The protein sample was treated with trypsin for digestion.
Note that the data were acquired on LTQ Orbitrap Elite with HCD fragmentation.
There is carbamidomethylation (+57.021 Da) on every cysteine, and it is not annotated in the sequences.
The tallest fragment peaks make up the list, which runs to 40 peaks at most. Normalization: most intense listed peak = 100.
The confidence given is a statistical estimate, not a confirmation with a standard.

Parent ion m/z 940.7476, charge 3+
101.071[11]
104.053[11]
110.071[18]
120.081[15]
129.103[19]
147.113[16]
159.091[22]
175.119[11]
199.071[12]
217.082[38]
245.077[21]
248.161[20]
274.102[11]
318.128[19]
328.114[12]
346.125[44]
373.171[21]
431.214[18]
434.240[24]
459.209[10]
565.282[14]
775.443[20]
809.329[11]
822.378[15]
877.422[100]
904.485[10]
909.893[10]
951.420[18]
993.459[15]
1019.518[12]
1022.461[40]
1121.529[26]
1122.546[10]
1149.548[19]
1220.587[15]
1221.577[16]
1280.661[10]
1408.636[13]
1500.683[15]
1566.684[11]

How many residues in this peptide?
The peptide is 24 residues long.

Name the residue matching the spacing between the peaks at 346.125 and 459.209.
The step is 113.084; leucine or isoleucine (L/I) has residue mass 113.084 and matches it.

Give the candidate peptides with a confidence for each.
TN(deam)EIQNVAMHDGEMQVAEEQMWTK
Probability: 0.98

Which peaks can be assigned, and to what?
m/z 147.113: y1 +K
m/z 248.161: y2 +T
m/z 434.240: y3 +W
m/z 565.282: y4 +M
m/z 822.378: y6 +EQ
m/z 951.420: y7 +E
m/z 1022.461: y8 +A
m/z 1121.529: y9 +V
m/z 1566.684: y13
m/z 909.893: y15++ +HD
m/z 217.082: b2 +TN(deam)
m/z 346.125: b3 +E
m/z 459.209: b4 +I
m/z 129.103: y1-H2O
m/z 199.071: b2-H2O
m/z 328.114: b3-H2O
m/z 318.128: a3
m/z 431.214: a4
m/z 245.077: int. N(deam)E
m/z 101.071: imm. Q
m/z 104.053: imm. M
m/z 110.071: imm. H
m/z 159.091: imm. W

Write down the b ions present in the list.
b2, b3 and b4.

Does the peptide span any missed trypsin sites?
None.